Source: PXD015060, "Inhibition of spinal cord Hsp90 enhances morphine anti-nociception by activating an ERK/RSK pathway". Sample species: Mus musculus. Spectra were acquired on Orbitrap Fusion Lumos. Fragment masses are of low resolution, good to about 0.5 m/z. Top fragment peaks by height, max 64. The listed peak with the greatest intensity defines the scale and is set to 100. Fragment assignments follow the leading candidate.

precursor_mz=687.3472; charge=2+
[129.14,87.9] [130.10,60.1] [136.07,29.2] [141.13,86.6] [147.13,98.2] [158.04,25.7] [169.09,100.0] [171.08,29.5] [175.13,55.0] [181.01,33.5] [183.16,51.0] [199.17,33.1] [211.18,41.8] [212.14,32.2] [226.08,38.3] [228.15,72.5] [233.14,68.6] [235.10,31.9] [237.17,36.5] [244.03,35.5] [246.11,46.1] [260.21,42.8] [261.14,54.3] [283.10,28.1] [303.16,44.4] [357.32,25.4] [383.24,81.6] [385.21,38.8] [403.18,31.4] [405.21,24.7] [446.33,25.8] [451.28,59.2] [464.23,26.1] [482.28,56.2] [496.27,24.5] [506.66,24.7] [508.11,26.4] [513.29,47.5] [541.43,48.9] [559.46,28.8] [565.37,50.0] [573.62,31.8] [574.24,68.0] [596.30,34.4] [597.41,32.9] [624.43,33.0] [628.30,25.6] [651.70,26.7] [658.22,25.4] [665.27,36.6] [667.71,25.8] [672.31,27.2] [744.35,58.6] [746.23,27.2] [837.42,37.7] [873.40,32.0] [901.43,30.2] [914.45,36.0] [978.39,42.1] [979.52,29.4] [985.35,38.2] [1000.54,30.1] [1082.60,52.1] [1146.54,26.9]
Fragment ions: 147.13 y1 +K, 246.11 y2 +V, 383.24 y3 +H, 482.28 y4 +V, 744.35 y6 +FD, 446.33 y7^2 +M(ox), 978.39 y8 +S, 1146.54 y10 +PA, 228.15 b2 +IN, 464.23 y4-H2O, 979.52 y8 M+1
Interpretation: INPASM(ox)FDVHVK, probability 0.90
Mods: oxidation on M6; Calculated monoisotopic mass: 1372.6809 Da; Precursor error: -0.8 ppm; Matched intensity: 21%; Backbone bonds with an ion: 8 of 11; Protein's organism: Mus musculus; Neutral mass: 1372.680 Da